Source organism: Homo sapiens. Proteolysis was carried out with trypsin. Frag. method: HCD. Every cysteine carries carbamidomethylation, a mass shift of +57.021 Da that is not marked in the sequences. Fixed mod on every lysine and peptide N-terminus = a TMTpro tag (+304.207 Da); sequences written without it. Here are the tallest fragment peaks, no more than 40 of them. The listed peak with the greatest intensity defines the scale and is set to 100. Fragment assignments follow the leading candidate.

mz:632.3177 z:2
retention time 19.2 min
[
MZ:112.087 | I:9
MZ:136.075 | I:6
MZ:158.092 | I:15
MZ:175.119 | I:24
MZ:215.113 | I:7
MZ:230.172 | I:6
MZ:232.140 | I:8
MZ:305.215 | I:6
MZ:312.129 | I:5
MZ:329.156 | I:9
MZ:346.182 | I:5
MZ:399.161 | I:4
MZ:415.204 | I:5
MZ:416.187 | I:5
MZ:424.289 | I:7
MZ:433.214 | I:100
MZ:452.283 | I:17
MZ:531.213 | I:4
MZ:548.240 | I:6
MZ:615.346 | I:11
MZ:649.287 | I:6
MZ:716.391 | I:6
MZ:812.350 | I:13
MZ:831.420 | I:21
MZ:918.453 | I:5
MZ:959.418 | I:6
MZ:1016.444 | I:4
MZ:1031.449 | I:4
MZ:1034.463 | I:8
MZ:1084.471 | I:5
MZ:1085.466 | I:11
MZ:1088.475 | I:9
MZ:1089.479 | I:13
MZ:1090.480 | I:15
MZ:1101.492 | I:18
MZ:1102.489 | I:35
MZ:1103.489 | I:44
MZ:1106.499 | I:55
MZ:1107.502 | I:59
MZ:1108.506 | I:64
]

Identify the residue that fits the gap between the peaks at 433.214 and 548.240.
Difference 115.026, in line with aspartate (D) (residue mass 115.027).

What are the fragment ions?
175.119 (y1+ +R), 232.140 (y2+ +G), 346.182 (y3+ +N), 433.214 (y4+ +S), 548.240 (y5+ +D), 649.287 (y6+ +T), 812.350 (y7+ +Y), 452.283 (b1+ +F), 615.346 (b2+ +Y), 716.391 (b3+ +T), 831.420 (b4+ +D), 918.453 (b5+ +S), 158.092 (y1-NH3+), 215.113 (y2-NH3+), 329.156 (y3-NH3+), 415.204 (y4-H2O+), 416.187 (y4-NH3+), 531.213 (y5-NH3+), 424.289 (a1+), 112.087 (imm R-NH3), 136.075 (imm Y), 305.215 (whole tag)

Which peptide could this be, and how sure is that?
  FYTDSNGR (firm)

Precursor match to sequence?
Referenced to the computed m/z of 632.3181, the error is -0.6 ppm.

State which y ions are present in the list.
y1, y2, y3, y4, y5, y6 and y7.

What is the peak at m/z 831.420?
The peak at m/z 831.420 is assigned to b4+, which represents the first 4 residues (FYTD), charge 1+.